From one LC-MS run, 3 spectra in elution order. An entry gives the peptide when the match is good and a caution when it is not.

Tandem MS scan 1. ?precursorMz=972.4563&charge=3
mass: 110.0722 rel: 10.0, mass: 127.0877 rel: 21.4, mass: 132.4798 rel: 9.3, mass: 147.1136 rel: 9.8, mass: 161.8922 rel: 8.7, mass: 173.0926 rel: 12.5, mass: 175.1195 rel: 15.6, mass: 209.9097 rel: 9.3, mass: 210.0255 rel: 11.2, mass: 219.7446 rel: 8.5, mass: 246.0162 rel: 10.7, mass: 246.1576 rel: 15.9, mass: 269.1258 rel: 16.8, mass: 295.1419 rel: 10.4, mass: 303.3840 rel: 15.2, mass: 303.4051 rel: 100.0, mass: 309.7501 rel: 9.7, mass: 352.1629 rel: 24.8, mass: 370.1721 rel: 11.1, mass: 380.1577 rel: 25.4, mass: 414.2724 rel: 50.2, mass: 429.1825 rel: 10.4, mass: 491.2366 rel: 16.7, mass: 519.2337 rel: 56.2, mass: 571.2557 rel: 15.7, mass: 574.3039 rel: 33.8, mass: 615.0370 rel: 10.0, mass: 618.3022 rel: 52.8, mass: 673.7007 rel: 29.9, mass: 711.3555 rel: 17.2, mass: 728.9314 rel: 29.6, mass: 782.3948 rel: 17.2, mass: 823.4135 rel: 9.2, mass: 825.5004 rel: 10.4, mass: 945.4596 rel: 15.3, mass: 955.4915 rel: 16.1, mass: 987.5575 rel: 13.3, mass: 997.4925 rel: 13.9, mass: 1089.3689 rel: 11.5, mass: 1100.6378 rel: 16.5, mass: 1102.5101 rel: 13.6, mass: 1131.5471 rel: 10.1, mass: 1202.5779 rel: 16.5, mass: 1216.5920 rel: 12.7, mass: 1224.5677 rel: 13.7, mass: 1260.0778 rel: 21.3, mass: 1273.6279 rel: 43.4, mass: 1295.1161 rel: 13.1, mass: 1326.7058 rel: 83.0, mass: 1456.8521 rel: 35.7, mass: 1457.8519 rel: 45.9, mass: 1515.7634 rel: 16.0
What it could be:
* GPNGAASGVAAQHSQC(+57.02)FAAWYAHC(+57.02)PGLK with an M+2 precursor (0.80)
Peak annotations:
mass: 110.0722 rel: 10.0 assignment: Imm-H, mass: 127.0877 rel: 21.4 assignment: a2, mass: 132.4798 rel: 9.3 assignment: none, mass: 147.1136 rel: 9.8 assignment: y1, mass: 161.8922 rel: 8.7 assignment: none, mass: 173.0926 rel: 12.5 assignment: none, mass: 175.1195 rel: 15.6 assignment: none, mass: 209.9097 rel: 9.3 assignment: none, mass: 210.0255 rel: 11.2 assignment: none, mass: 219.7446 rel: 8.5 assignment: none, mass: 246.0162 rel: 10.7 assignment: none, mass: 246.1576 rel: 15.9 assignment: none, mass: 269.1258 rel: 16.8 assignment: b3, mass: 295.1419 rel: 10.4 assignment: none, mass: 303.3840 rel: 15.2 assignment: none, mass: 303.4051 rel: 100.0 assignment: none, mass: 309.7501 rel: 9.7 assignment: none, mass: 352.1629 rel: 24.8 assignment: none, mass: 370.1721 rel: 11.1 assignment: none, mass: 380.1577 rel: 25.4 assignment: b5-NH3, mass: 414.2724 rel: 50.2 assignment: y4, mass: 429.1825 rel: 10.4 assignment: none, mass: 491.2366 rel: 16.7 assignment: none, mass: 519.2337 rel: 56.2 assignment: none, mass: 571.2557 rel: 15.7 assignment: none, mass: 574.3039 rel: 33.8 assignment: y5, mass: 615.0370 rel: 10.0 assignment: none, mass: 618.3022 rel: 52.8 assignment: none, mass: 673.7007 rel: 29.9 assignment: none, mass: 711.3555 rel: 17.2 assignment: b9, mass: 728.9314 rel: 29.6 assignment: none, mass: 782.3948 rel: 17.2 assignment: y7, mass: 823.4135 rel: 9.2 assignment: none, mass: 825.5004 rel: 10.4 assignment: none, mass: 945.4596 rel: 15.3 assignment: y8, mass: 955.4915 rel: 16.1 assignment: none, mass: 987.5575 rel: 13.3 assignment: none, mass: 997.4925 rel: 13.9 assignment: none, mass: 1089.3689 rel: 11.5 assignment: none, mass: 1100.6378 rel: 16.5 assignment: none, mass: 1102.5101 rel: 13.6 assignment: none, mass: 1131.5471 rel: 10.1 assignment: y9, mass: 1202.5779 rel: 16.5 assignment: y10, mass: 1216.5920 rel: 12.7 assignment: none, mass: 1224.5677 rel: 13.7 assignment: none, mass: 1260.0778 rel: 21.3 assignment: none, mass: 1273.6279 rel: 43.4 assignment: y11, mass: 1295.1161 rel: 13.1 assignment: none, mass: 1326.7058 rel: 83.0 assignment: none, mass: 1456.8521 rel: 35.7 assignment: none, mass: 1457.8519 rel: 45.9 assignment: none, mass: 1515.7634 rel: 16.0 assignment: none

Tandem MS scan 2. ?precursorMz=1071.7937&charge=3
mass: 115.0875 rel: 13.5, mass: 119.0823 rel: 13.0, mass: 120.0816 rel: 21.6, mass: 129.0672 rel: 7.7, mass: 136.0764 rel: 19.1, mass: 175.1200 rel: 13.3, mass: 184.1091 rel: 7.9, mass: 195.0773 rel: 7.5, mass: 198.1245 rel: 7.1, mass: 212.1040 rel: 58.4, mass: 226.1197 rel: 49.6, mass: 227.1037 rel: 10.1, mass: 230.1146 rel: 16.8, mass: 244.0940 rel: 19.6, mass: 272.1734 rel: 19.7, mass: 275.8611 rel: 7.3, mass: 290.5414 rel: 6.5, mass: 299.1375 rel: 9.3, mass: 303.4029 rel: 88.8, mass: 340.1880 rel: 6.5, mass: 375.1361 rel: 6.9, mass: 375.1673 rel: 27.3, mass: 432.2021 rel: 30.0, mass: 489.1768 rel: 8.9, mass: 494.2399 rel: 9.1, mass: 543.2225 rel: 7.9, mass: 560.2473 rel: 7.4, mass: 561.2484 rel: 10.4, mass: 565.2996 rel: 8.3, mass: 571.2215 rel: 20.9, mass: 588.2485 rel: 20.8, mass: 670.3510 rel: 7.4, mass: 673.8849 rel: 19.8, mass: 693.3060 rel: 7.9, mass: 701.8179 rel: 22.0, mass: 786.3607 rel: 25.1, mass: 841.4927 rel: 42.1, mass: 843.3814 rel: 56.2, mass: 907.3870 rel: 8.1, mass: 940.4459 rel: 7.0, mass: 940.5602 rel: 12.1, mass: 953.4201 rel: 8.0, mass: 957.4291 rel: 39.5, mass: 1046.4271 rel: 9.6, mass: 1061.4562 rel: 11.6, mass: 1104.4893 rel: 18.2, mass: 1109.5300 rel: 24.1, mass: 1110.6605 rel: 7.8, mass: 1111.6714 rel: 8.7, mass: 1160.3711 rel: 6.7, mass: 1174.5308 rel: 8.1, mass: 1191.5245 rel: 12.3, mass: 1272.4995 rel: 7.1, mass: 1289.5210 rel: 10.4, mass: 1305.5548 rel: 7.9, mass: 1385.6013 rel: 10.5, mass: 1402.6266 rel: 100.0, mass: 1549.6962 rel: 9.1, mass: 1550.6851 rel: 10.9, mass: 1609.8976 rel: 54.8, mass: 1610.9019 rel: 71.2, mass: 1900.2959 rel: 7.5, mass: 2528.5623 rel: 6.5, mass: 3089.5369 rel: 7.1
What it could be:
* DGAMNVTDNQDGAPNYFPNSFNGPQEC(+57.02)PR with an M+1 precursor (0.98)
Peak annotations:
mass: 115.0875 rel: 13.5 assignment: none, mass: 119.0823 rel: 13.0 assignment: none, mass: 120.0816 rel: 21.6 assignment: Imm-F, mass: 129.0672 rel: 7.7 assignment: GA internal, mass: 136.0764 rel: 19.1 assignment: Imm-Y, mass: 175.1200 rel: 13.3 assignment: y1, mass: 184.1091 rel: 7.9 assignment: PN-CO internal, mass: 195.0773 rel: 7.5 assignment: none, mass: 198.1245 rel: 7.1 assignment: PQ-CO internal, mass: 212.1040 rel: 58.4 assignment: PN internal, mass: 226.1197 rel: 49.6 assignment: PQ internal, mass: 227.1037 rel: 10.1 assignment: none, mass: 230.1146 rel: 16.8 assignment: none, mass: 244.0940 rel: 19.6 assignment: b3, mass: 272.1734 rel: 19.7 assignment: y2, mass: 275.8611 rel: 7.3 assignment: none, mass: 290.5414 rel: 6.5 assignment: none, mass: 299.1375 rel: 9.3 assignment: PNS internal, mass: 303.4029 rel: 88.8 assignment: none, mass: 340.1880 rel: 6.5 assignment: none, mass: 375.1361 rel: 6.9 assignment: b4, mass: 375.1673 rel: 27.3 assignment: PNY internal, mass: 432.2021 rel: 30.0 assignment: y3, mass: 489.1768 rel: 8.9 assignment: b5, mass: 494.2399 rel: 9.1 assignment: none, mass: 543.2225 rel: 7.9 assignment: none, mass: 560.2473 rel: 7.4 assignment: PNSFN internal, mass: 561.2484 rel: 10.4 assignment: y4, mass: 565.2996 rel: 8.3 assignment: none, mass: 571.2215 rel: 20.9 assignment: b6-NH3, mass: 588.2485 rel: 20.8 assignment: b6, mass: 670.3510 rel: 7.4 assignment: none, mass: 673.8849 rel: 19.8 assignment: none, mass: 693.3060 rel: 7.9 assignment: y12-NH3^2, mass: 701.8179 rel: 22.0 assignment: y12^2, mass: 786.3607 rel: 25.1 assignment: y6, mass: 841.4927 rel: 42.1 assignment: none, mass: 843.3814 rel: 56.2 assignment: y7, mass: 907.3870 rel: 8.1 assignment: none, mass: 940.4459 rel: 7.0 assignment: none, mass: 940.5602 rel: 12.1 assignment: none, mass: 953.4201 rel: 8.0 assignment: y16-H2O^2, mass: 957.4291 rel: 39.5 assignment: y8, mass: 1046.4271 rel: 9.6 assignment: b10, mass: 1061.4562 rel: 11.6 assignment: none, mass: 1104.4893 rel: 18.2 assignment: y9, mass: 1109.5300 rel: 24.1 assignment: none, mass: 1110.6605 rel: 7.8 assignment: none, mass: 1111.6714 rel: 8.7 assignment: none, mass: 1160.3711 rel: 6.7 assignment: none, mass: 1174.5308 rel: 8.1 assignment: none, mass: 1191.5245 rel: 12.3 assignment: y10, mass: 1272.4995 rel: 7.1 assignment: b13-NH3, mass: 1289.5210 rel: 10.4 assignment: b13, mass: 1305.5548 rel: 7.9 assignment: none, mass: 1385.6013 rel: 10.5 assignment: y12-NH3, mass: 1402.6266 rel: 100.0 assignment: y12, mass: 1549.6962 rel: 9.1 assignment: y13, mass: 1550.6851 rel: 10.9 assignment: none, mass: 1609.8976 rel: 54.8 assignment: none, mass: 1610.9019 rel: 71.2 assignment: none, mass: 1900.2959 rel: 7.5 assignment: none, mass: 2528.5623 rel: 6.5 assignment: none, mass: 3089.5369 rel: 7.1 assignment: none

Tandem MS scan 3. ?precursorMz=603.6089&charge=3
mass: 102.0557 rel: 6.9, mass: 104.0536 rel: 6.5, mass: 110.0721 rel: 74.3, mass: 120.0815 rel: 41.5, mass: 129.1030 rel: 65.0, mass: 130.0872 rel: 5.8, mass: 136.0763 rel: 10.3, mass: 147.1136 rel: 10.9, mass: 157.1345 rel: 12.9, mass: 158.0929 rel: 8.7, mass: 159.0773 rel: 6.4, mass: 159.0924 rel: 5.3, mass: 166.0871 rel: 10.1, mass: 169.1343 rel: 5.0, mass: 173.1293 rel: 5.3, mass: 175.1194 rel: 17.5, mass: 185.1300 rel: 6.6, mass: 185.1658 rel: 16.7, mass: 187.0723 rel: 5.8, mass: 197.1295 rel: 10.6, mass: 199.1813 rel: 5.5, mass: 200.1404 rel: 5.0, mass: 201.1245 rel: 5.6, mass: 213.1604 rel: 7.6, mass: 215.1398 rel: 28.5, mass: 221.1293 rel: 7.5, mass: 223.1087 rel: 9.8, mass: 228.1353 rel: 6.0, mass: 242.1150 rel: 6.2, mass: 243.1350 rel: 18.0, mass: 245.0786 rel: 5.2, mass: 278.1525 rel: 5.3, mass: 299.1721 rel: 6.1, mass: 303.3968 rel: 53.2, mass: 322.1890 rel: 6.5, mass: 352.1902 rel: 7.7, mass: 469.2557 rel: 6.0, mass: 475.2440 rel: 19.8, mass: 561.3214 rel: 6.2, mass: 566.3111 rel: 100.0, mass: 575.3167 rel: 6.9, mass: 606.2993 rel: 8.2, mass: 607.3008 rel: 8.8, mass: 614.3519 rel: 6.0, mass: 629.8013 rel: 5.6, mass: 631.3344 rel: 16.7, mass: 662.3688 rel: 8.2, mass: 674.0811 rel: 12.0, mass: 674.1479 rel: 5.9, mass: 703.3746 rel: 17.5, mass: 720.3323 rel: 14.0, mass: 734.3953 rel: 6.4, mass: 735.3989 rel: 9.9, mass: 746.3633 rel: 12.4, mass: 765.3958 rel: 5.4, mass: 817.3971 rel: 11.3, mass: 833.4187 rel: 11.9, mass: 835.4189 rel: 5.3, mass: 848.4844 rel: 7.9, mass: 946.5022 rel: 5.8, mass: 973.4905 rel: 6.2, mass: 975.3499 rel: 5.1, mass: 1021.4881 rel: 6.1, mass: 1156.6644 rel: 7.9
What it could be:
* C(+39.99)DFKQDESIHPFFR (0.35)
Peak annotations:
mass: 102.0557 rel: 6.9 assignment: Imm-E, mass: 104.0536 rel: 6.5 assignment: none, mass: 110.0721 rel: 74.3 assignment: Imm-H, mass: 120.0815 rel: 41.5 assignment: Imm-F, mass: 129.1030 rel: 65.0 assignment: none, mass: 130.0872 rel: 5.8 assignment: none, mass: 136.0763 rel: 10.3 assignment: none, mass: 147.1136 rel: 10.9 assignment: none, mass: 157.1345 rel: 12.9 assignment: none, mass: 158.0929 rel: 8.7 assignment: y1-NH3, mass: 159.0773 rel: 6.4 assignment: none, mass: 159.0924 rel: 5.3 assignment: none, mass: 166.0871 rel: 10.1 assignment: none, mass: 169.1343 rel: 5.0 assignment: none, mass: 173.1293 rel: 5.3 assignment: none, mass: 175.1194 rel: 17.5 assignment: y1, mass: 185.1300 rel: 6.6 assignment: none, mass: 185.1658 rel: 16.7 assignment: none, mass: 187.0723 rel: 5.8 assignment: none, mass: 197.1295 rel: 10.6 assignment: none, mass: 199.1813 rel: 5.5 assignment: none, mass: 200.1404 rel: 5.0 assignment: none, mass: 201.1245 rel: 5.6 assignment: none, mass: 213.1604 rel: 7.6 assignment: none, mass: 215.1398 rel: 28.5 assignment: none, mass: 221.1293 rel: 7.5 assignment: none, mass: 223.1087 rel: 9.8 assignment: none, mass: 228.1353 rel: 6.0 assignment: none, mass: 242.1150 rel: 6.2 assignment: none, mass: 243.1350 rel: 18.0 assignment: none, mass: 245.0786 rel: 5.2 assignment: none, mass: 278.1525 rel: 5.3 assignment: none, mass: 299.1721 rel: 6.1 assignment: none, mass: 303.3968 rel: 53.2 assignment: none, mass: 322.1890 rel: 6.5 assignment: y2, mass: 352.1902 rel: 7.7 assignment: y5^2, mass: 469.2557 rel: 6.0 assignment: y3, mass: 475.2440 rel: 19.8 assignment: none, mass: 561.3214 rel: 6.2 assignment: none, mass: 566.3111 rel: 100.0 assignment: y4, mass: 575.3167 rel: 6.9 assignment: none, mass: 606.2993 rel: 8.2 assignment: none, mass: 607.3008 rel: 8.8 assignment: none, mass: 614.3519 rel: 6.0 assignment: none, mass: 629.8013 rel: 5.6 assignment: y10-NH3^2, mass: 631.3344 rel: 16.7 assignment: none, mass: 662.3688 rel: 8.2 assignment: none, mass: 674.0811 rel: 12.0 assignment: none, mass: 674.1479 rel: 5.9 assignment: none, mass: 703.3746 rel: 17.5 assignment: y5, mass: 720.3323 rel: 14.0 assignment: none, mass: 734.3953 rel: 6.4 assignment: none, mass: 735.3989 rel: 9.9 assignment: none, mass: 746.3633 rel: 12.4 assignment: none, mass: 765.3958 rel: 5.4 assignment: none, mass: 817.3971 rel: 11.3 assignment: none, mass: 833.4187 rel: 11.9 assignment: y13^2, mass: 835.4189 rel: 5.3 assignment: none, mass: 848.4844 rel: 7.9 assignment: none, mass: 946.5022 rel: 5.8 assignment: none, mass: 973.4905 rel: 6.2 assignment: none, mass: 975.3499 rel: 5.1 assignment: b8-H2O, mass: 1021.4881 rel: 6.1 assignment: none, mass: 1156.6644 rel: 7.9 assignment: none

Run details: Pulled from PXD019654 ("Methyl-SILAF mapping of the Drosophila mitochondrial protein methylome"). Source species: Drosophila melanogaster. Digestion: trypsin. Which fragmentation method? HCD.